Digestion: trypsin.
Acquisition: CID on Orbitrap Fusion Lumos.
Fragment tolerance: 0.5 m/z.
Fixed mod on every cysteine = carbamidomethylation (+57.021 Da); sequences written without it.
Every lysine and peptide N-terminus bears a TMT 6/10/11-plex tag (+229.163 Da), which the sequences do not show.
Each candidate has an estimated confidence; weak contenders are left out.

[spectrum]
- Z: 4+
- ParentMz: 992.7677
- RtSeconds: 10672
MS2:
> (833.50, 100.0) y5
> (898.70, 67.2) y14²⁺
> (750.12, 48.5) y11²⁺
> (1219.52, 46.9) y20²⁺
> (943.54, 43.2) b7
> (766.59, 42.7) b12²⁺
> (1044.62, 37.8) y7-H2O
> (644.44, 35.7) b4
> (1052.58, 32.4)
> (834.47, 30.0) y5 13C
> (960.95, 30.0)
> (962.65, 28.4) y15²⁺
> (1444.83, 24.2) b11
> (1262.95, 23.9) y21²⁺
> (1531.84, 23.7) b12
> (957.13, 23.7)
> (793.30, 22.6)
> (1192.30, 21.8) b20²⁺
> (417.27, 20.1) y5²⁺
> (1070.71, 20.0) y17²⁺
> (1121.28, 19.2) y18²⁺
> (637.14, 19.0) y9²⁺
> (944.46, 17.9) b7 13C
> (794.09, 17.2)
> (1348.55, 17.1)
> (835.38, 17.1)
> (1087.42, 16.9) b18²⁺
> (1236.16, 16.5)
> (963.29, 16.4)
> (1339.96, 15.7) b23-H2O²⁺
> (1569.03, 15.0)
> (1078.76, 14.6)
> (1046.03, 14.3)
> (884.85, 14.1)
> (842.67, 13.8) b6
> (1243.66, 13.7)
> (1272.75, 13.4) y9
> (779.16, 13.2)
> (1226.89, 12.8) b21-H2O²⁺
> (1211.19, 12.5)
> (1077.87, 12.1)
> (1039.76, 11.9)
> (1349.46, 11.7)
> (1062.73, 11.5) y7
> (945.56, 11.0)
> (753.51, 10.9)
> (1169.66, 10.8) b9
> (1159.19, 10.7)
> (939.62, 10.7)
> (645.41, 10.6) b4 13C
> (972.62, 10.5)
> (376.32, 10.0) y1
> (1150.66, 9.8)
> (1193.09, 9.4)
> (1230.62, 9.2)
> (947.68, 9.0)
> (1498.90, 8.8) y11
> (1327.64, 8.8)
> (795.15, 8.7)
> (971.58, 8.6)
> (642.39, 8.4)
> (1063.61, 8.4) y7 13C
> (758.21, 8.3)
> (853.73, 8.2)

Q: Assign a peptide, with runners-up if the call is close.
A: AM[+15.9949]PVPTTPEFQSPVTTDQPISPEPITQPSCIK - 99%

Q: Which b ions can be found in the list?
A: b4, b6, b7, b9, b11, b12, b18 and b20.

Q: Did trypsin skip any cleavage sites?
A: No missed cleavages.

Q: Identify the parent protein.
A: Mediator of DNA damage checkpoint protein 1 (MDC1, Q14676), residues 1691 to 1722.